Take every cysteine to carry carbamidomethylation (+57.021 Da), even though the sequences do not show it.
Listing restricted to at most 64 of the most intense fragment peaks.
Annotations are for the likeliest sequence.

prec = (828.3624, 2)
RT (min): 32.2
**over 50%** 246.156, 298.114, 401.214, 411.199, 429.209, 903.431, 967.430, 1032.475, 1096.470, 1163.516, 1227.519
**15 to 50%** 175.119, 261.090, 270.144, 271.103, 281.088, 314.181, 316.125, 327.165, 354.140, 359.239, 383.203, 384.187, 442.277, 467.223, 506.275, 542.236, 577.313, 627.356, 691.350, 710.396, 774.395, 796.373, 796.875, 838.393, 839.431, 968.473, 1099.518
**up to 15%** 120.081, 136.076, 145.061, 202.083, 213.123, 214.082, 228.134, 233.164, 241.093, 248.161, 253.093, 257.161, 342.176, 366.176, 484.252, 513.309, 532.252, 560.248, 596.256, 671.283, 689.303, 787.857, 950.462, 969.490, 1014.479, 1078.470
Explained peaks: {"y1": 175.119, "y2": 246.156, "y3": 359.239, "y4": 506.275, "y5": 577.313, "y6": 691.350, "y7": 838.393, "y8": 967.430, "y9": 1096.470, "y10": 1227.519, "b2": 145.061, "b3": 202.083, "b5": 316.125, "b6": 429.209, "b7": 560.248, "y4-CH4SO": 442.277, "y6-CH4SO": 627.356, "y7-CH4SO": 774.395, "y8-CH4SO": 903.431, "y9-CH4SO": 1032.475, "y9-H2O": 1078.470, "y10-CH4SO": 1163.516, "b4-H2O": 241.093, "b5-H2O": 298.114, "b6-H2O": 411.199, "b7-H2O": 542.236, "b8-H2O": 671.283, "a6": 401.214, "a7": 532.252, "internal GGL": 228.134, "internal ME": 261.090}
Sequence: SGGGGLMEEM(+15.99)NAM(+15.99)LAR
Match confidence: 99%
Elemental formula: C64H110N20O25S3
Mass error: -0.6 ppm
Matched intensity: 69%
Taxon: Homo sapiens
Order not fixed by the main ion series: S1-G2

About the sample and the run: Organism: Homo sapiens. Digestion of the proteins employed trypsin. Mass spectrometer: Q Exactive. Fragmentation method: HCD.